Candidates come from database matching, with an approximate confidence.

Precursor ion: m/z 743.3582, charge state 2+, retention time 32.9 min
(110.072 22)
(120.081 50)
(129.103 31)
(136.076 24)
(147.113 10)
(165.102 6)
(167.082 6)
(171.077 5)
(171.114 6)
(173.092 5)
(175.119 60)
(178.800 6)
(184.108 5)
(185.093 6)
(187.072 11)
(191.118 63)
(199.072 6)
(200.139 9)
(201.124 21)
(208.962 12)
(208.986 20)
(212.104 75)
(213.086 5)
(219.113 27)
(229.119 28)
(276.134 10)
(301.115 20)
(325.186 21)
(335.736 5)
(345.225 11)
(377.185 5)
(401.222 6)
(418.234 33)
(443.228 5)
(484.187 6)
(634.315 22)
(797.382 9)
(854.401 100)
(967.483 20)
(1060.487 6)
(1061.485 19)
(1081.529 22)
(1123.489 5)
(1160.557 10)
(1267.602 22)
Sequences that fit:
#1 AFGENIGYSEKDR | 99%
Formula: C64H96N18O23
Calculated mass: 1484.6896 Da
Bonds covered: 8 of 12
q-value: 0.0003
Protein: Sodium/potassium-transporting ATPase subunit beta (ATP1B1, A0ABI7W9M3)
Position in protein: 278-290
Measured neutral mass: 1484.702 Da
Identified fragments: 120.081 -> Imm-F; 136.076 -> Imm-Y; 171.114 -> internal-IG; 175.119 -> y1; 187.072 -> internal-GE; 191.118 -> a2; 219.113 -> b2; 276.134 -> b3; 301.115 -> internal-GEN; 634.315 -> y5; 797.382 -> y6; 854.401 -> y7; 967.483 -> y8; 1081.529 -> y9; 1267.602 -> y11

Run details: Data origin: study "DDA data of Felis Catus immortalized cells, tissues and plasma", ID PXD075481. Sample species: Felis catus. Conditions of this sample: material: brain tissue; health: healthy. Enzyme used for proteolysis: trypsin. Spectra from Q Exactive HF, fragmentation method HCD.